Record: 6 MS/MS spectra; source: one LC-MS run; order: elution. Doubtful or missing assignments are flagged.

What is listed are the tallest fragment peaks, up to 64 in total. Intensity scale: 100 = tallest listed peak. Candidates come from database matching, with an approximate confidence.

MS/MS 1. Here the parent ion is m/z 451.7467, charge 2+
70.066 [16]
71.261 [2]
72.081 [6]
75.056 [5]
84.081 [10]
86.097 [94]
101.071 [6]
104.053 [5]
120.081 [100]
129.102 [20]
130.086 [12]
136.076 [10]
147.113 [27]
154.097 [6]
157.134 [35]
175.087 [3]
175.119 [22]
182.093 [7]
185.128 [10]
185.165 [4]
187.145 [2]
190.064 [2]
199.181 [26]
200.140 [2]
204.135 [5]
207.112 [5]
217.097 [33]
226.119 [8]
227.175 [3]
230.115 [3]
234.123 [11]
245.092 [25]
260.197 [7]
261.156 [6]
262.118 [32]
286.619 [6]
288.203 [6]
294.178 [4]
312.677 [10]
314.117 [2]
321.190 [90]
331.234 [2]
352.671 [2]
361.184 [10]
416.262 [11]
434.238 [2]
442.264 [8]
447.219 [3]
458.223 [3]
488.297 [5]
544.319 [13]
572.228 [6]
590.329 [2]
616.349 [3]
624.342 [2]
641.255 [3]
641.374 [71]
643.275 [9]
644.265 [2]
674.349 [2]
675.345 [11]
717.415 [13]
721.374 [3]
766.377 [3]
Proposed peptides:
- FNPQQLR - 98%
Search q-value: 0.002
Order not fixed by the main ion series: F1-N2
What each peak is: 120.081 -> Imm-F; 86.097 -> Imm-L/I; 321.190 -> y5 2+; 641.374 -> y5; 262.118 -> b2; 245.092 -> b2-NH3; 175.119 -> y1; 70.066 -> Imm-P; 544.319 -> y4; 234.123 -> a2; 416.262 -> y3; 312.677 -> y5-NH3 2+; 226.119 -> internal-PQ; 101.071 -> Imm-Q; 288.203 -> y2; 624.342 -> y5-NH3

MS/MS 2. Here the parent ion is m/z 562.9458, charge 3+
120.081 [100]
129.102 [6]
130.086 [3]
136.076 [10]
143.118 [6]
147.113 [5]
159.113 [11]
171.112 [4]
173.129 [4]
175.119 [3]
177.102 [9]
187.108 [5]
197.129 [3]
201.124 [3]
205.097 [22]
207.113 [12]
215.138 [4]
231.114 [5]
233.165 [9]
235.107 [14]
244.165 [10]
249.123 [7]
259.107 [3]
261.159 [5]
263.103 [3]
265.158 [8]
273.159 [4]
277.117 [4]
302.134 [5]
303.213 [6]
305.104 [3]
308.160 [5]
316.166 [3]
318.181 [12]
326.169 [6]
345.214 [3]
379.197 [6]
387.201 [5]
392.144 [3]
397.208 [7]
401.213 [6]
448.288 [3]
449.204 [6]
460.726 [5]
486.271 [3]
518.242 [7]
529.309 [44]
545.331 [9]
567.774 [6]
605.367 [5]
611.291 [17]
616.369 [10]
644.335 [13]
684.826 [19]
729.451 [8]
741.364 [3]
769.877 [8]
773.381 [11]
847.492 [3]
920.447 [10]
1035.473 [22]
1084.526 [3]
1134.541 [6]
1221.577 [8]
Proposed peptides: none found

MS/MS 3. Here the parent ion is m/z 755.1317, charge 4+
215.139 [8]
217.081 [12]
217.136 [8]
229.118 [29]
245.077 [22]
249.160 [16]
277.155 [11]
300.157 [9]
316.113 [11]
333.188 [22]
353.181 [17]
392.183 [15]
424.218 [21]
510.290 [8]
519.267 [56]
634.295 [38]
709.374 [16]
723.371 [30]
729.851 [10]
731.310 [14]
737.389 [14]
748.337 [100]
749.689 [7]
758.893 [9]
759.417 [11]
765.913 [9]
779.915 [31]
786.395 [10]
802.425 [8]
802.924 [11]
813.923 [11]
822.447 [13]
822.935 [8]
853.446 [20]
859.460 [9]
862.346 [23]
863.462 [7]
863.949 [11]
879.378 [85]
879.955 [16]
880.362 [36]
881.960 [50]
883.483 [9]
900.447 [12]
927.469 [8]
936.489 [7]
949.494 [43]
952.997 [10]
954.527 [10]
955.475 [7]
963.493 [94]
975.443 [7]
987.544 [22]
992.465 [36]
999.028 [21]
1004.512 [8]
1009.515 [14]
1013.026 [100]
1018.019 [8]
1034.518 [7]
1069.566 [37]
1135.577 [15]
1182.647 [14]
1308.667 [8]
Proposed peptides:
- IGEPIKIENAQDHIFGYVIMNDWSAR with an M+1 precursor - 99%
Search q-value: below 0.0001
Order not fixed by the main ion series: I1-E3, P4-I5, K6-D12, S24-R26
What each peak is: 748.337 -> y6; 1013.026 -> b18 2+; 963.493 -> b17 2+; 879.378 -> y7; 519.267 -> y4; 881.960 -> b16 2+; 634.295 -> y5; 1069.566 -> b19 2+; 992.465 -> y8; 779.915 -> b14 2+; 723.371 -> b13 2+; 862.346 -> y7-NH3; 333.188 -> y3; 853.446 -> b15 2+; 731.310 -> y6-NH3; 729.851 -> y12 2+; 786.395 -> y13 2+; 300.157 -> b3; 1308.667 -> b12; 1004.512 -> b18-NH3 2+; 510.290 -> b5; 975.443 -> y8-NH3

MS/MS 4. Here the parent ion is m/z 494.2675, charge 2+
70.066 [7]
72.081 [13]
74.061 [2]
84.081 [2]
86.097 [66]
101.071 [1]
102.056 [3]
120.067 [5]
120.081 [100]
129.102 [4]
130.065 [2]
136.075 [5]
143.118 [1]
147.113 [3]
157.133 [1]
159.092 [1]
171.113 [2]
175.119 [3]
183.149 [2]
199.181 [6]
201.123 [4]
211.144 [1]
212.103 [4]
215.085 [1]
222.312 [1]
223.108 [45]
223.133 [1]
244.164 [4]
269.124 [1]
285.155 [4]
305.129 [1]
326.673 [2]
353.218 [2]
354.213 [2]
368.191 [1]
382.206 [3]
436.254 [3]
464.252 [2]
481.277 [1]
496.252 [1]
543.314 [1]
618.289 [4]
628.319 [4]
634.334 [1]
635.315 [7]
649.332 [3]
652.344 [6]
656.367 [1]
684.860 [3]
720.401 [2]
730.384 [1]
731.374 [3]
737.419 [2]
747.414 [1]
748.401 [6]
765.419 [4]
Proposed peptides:
- VGPNLNGLFG - 55%
What each peak is: 120.081 -> Imm-F; 86.097 -> Imm-L/I; 223.108 -> y2; 72.081 -> Imm-V; 635.315 -> b7-NH3; 70.066 -> Imm-P; 652.344 -> b7; 748.401 -> b8-NH3; 285.155 -> internal-LNG; 129.102 -> a2; 765.419 -> b8; 212.103 -> internal-PN; 382.206 -> internal-GPNL; 171.113 -> internal-GL; 464.252 -> b5-NH3; 368.191 -> b4; 747.414 -> b8-H2O; 481.277 -> b5; 496.252 -> internal-PNLNG; 143.118 -> internal-GL-CO; 634.334 -> b7-H2O; 269.124 -> internal-GPN

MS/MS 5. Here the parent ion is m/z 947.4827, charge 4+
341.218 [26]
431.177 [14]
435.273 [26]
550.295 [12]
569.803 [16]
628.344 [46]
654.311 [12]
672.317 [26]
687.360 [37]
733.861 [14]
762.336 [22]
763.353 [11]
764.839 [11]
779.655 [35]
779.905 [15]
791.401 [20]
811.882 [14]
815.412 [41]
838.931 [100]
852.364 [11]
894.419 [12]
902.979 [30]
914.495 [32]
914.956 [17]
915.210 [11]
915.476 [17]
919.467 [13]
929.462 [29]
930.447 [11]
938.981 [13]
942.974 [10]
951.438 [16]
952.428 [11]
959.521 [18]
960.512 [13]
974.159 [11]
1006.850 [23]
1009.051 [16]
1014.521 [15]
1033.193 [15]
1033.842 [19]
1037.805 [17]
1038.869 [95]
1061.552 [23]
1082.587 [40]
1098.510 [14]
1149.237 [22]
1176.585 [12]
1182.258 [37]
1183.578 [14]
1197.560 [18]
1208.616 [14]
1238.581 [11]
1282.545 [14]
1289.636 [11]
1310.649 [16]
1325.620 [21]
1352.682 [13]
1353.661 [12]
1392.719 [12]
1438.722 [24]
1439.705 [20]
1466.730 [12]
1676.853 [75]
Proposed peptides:
- LQVDTDPPHDYNQVFVLKPLNGSFFVQHDIFR with an M+1 precursor - 98%
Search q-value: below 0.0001
Order not fixed by the main ion series: L1-Q2, D4-D6, H9-Q13, P19-L20, G22-S23, I30-R32
What each peak is: 838.931 -> y14 2+; 1038.869 -> y26 3+; 1676.853 -> y14; 815.412 -> y6; 1082.587 -> y18 2+; 1182.258 -> y30 3+; 687.360 -> y5; 914.495 -> y7; 902.979 -> y15 2+; 341.218 -> b3; 435.273 -> y3; 672.317 -> b6; 1061.552 -> y8; 1149.237 -> y29 3+; 762.336 -> b13 2+; 1033.842 -> b27 3+; 959.521 -> y16 2+; 1009.051 -> y17 2+; 811.882 -> b14 2+; 431.177 -> internal-VDTD; 733.861 -> y12 2+; 1208.616 -> y9; 1352.682 -> y11; 550.295 -> y4; 654.311 -> b6-H2O; 1466.730 -> y12; 1289.636 -> b23 2+; 974.159 -> y24 3+; 942.974 -> prec-NH3 4+

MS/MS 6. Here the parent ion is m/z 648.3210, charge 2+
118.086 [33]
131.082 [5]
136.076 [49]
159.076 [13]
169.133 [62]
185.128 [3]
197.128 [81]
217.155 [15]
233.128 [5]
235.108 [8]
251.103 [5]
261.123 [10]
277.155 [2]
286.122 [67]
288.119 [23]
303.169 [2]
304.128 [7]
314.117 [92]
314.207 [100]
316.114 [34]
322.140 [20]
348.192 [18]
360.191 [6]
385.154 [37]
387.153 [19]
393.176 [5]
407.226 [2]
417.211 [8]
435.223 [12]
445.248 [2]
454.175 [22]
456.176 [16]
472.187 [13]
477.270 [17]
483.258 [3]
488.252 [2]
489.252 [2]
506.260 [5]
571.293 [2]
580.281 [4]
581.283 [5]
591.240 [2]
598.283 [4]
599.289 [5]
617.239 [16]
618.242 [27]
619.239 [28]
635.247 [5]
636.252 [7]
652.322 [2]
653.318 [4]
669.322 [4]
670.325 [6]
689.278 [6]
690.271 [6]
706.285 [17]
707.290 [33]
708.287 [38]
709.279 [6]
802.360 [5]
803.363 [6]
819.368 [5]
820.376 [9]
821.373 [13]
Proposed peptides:
- C[Pyro-carbamidomethyl]GIASYALYPVV - 70%
What each peak is: 314.207 -> y3; 314.117 -> b3; 197.128 -> internal-PV; 286.122 -> a3; 169.133 -> internal-PV-CO; 136.076 -> Imm-Y; 385.154 -> b4; 118.086 -> y1; 454.175 -> b5-H2O; 322.140 -> internal-ASY; 348.192 -> internal-YAL; 706.285 -> b7; 477.270 -> y4; 617.239 -> b6-H2O; 217.155 -> y2; 472.187 -> b5; 159.076 -> internal-AS; 435.223 -> internal-IASY; 261.123 -> internal-YP; 235.108 -> internal-YA; 304.128 -> internal-ASY-H2O; 360.191 -> internal-YPV; 131.082 -> internal-AS-CO; 393.176 -> internal-ASYA; 233.128 -> internal-YP-CO; 635.247 -> b6; 819.368 -> b8; 251.103 -> internal-SY; 185.128 -> internal-IA; 277.155 -> internal-LY

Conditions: Organism: Psylliodes chrysocephalus. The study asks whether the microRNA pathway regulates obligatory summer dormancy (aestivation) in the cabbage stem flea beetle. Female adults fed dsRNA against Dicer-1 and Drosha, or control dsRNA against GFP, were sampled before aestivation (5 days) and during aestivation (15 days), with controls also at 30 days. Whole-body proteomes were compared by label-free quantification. Conditions of this sample: material: whole body, adult females (pool of 4). The digest was prepared with trypsin. Tandem mass spectra were obtained on Q Exactive by means of HCD fragmentation.